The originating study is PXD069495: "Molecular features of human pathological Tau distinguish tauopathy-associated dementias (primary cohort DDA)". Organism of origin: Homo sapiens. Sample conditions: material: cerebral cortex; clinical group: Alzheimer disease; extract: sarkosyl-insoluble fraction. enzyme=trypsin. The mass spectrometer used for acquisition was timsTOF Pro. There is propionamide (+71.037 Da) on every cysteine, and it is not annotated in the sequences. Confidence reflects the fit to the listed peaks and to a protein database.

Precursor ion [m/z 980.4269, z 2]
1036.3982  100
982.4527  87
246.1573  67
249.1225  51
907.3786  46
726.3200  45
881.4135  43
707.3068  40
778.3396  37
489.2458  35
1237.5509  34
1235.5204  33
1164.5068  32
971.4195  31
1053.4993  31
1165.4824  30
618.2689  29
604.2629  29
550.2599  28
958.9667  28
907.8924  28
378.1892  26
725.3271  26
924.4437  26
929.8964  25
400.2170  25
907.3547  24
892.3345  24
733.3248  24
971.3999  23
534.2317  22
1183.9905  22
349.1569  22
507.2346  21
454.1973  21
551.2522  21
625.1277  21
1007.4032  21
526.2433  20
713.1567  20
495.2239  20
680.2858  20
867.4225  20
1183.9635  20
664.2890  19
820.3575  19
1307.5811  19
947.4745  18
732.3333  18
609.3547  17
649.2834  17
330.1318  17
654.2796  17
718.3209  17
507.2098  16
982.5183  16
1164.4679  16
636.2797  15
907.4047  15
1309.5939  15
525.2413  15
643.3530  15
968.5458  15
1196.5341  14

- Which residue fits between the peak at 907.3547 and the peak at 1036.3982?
  The observed gap, 129.0435, agrees with the residue mass of glutamate (E), 129.0426.

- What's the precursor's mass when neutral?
  The calculation (m/z − 1.00728) × 2 returns 1958.839 Da.

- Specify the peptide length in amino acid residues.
  The peptide is 16 residues long.

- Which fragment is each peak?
  246.1573 = y2 +AR | 489.2458 = y4 +QD | 604.2629 = y5 +N[Deamidated] | 733.3248 = y6 +E | 907.3547 = y7 +C | 1036.3982 = y8 +E | 1164.5068 = y9 +K | 1235.5204 = y10 +A | 618.2689 = y10(2+) | 718.3209 = y12(2+) +EA | 249.1225 = b2 +FT | 525.2413 = b4 +FE | 654.2796 = b5 +E | 725.3271 = b6 +A | 924.4437 = b8 +AK | 1053.4993 = b9 +E | 707.3068 = b6-H2O | 778.3396 = b7-H2O | 907.4047 = b8-NH3 | 971.4195 = parent-H2O(2+) | 330.1318 = internal EEA | 507.2098 = internal TFEE

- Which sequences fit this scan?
  FTFEEAAKECEN[Deamidated]QDAR
Est. probability: 0.95